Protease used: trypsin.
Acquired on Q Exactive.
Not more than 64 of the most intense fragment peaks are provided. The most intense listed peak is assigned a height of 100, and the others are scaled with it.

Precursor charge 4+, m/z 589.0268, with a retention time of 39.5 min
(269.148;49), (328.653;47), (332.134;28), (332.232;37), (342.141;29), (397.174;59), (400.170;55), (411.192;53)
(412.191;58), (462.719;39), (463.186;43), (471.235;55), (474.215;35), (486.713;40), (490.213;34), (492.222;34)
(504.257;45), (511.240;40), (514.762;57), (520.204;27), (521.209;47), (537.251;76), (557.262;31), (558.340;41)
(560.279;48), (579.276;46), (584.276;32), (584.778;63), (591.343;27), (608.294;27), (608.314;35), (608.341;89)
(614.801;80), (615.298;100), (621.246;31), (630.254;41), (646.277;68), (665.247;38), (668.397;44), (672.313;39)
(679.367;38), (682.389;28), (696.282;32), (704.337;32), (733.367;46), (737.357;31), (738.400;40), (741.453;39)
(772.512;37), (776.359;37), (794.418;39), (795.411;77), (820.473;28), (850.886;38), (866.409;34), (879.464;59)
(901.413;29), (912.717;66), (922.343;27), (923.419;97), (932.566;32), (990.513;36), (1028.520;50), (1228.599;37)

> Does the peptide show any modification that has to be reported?
None.

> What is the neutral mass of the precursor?
Neutral mass = 4 × (m/z − 1.00728) = 2352.078 Da.

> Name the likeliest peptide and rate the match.
  NLDHGVTGEAMAESFDAFEKGK, 0.99

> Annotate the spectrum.
y11^2 13C at 615.30; b9 at 923.42; y5 at 608.34; y11^2 at 614.80; b5 at 537.25; p-NH3^4 at 584.78; y9^2 at 514.76; y8^2 at 471.24; y9 at 1028.52; y10^2 at 579.28; b4-NH3 at 463.19; y7 at 794.42; y8-NH3^2 at 462.72; y6 at 679.37; y16-NH3^2 at 850.89; y11 at 1228.60; y3 at 332.23; b8-H2O at 776.36; b7 at 737.36

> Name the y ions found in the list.
y3, y5, y6, y7, y8, y9, y10 and y11.